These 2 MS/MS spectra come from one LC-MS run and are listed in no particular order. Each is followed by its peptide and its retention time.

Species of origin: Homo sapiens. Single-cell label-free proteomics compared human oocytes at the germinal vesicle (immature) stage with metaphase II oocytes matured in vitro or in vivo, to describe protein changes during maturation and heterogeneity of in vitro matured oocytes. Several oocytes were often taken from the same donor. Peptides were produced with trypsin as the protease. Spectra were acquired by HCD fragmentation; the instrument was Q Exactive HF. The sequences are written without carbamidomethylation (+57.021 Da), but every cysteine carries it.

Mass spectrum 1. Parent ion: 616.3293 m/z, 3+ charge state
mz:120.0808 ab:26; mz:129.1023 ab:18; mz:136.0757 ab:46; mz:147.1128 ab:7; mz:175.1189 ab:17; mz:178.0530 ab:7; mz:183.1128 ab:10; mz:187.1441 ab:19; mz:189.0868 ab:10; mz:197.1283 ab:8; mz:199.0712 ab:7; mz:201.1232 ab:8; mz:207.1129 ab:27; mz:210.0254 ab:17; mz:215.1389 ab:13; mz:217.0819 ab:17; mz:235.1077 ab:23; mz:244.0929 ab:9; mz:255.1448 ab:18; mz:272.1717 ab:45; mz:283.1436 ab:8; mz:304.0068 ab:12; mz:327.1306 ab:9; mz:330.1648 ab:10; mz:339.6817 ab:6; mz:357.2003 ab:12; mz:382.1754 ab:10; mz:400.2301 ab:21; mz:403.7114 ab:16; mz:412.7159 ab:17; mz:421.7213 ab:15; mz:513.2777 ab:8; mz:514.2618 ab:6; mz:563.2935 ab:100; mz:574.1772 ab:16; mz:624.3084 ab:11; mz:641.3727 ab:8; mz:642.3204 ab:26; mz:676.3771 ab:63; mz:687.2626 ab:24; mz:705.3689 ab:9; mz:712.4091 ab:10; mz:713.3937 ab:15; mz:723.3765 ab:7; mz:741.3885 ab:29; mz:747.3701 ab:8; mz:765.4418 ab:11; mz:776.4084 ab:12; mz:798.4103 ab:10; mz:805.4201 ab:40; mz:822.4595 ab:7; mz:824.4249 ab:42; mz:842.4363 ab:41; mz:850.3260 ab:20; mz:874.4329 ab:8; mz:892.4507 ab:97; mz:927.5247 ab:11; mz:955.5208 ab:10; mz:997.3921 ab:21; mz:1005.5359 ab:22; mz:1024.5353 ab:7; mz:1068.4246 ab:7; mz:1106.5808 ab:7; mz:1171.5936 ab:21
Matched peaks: y1 at 175.1189; y2 at 272.1717; y3 at 400.2301; y4 at 563.2935; y5 at 676.3771; y6 at 805.4201; y7 at 892.4507; y8 at 1005.5359; y9 at 1106.5808; b4 at 514.2618; b5 at 642.3204; b6 at 741.3885; b7 at 842.4363; b7^2+ at 421.7213; b8 at 955.5208; b10 at 1171.5936; y2-NH3 at 255.1448; y7-H2O at 874.4329; b5-H2O at 624.3084; b6-H2O at 723.3765; b7-H2O at 824.4249; b7-H2O^2+ at 412.7159; b9-H2O at 1024.5353; a2 at 215.1389; a6 at 713.3937; a8 at 927.5247; int VT-H2O at 183.1128; int SE-CO at 189.0868; int SE-H2O at 199.0712; int VT at 201.1232; int SE at 217.0819; int DQ at 244.0929; int ISE at 330.1648; int LRDQ at 513.2777; Imm-Y at 136.0757
Match: ELRDQVTISEIYQPR
ID confidence: 0.99
RT (min): 39.2

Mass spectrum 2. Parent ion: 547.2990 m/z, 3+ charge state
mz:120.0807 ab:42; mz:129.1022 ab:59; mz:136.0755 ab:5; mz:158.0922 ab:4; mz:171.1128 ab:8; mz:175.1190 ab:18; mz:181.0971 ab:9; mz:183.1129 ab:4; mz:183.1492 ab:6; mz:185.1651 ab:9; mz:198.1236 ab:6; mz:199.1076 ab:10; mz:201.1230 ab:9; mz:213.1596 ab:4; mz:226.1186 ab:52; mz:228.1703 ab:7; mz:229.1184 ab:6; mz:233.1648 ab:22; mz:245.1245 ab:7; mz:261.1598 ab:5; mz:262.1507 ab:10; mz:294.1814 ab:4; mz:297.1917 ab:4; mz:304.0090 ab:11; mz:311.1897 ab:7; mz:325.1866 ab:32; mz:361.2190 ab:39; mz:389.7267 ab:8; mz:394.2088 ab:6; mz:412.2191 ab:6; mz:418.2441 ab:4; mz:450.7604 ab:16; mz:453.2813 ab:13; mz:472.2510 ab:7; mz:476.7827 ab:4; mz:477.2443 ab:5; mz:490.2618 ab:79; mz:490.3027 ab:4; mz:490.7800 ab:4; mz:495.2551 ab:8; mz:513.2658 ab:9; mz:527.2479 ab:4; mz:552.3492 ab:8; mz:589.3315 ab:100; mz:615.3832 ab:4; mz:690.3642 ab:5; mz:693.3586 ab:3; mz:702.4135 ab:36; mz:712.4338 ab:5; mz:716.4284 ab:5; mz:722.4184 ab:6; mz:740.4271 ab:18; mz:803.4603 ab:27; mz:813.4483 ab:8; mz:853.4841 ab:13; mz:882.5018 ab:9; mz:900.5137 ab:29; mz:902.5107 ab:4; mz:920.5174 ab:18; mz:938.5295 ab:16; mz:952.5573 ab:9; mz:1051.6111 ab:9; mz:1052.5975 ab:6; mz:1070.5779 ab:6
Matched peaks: y1 at 175.1190; y5 at 615.3832; y6 at 716.4284; y7 at 853.4841; y8 at 952.5573; y8^2+ at 476.7827; y10^2+ at 589.3315; y12^2+ at 690.3642; b2 at 261.1598; y1-NH3 at 158.0922; y7-H2O^2+ at 418.2441; a2 at 233.1648; int PQV at 325.1866; Imm-F at 120.0807
Match: FLSDPQVHTVLVER
ID confidence: 0.99
RT (min): 34.7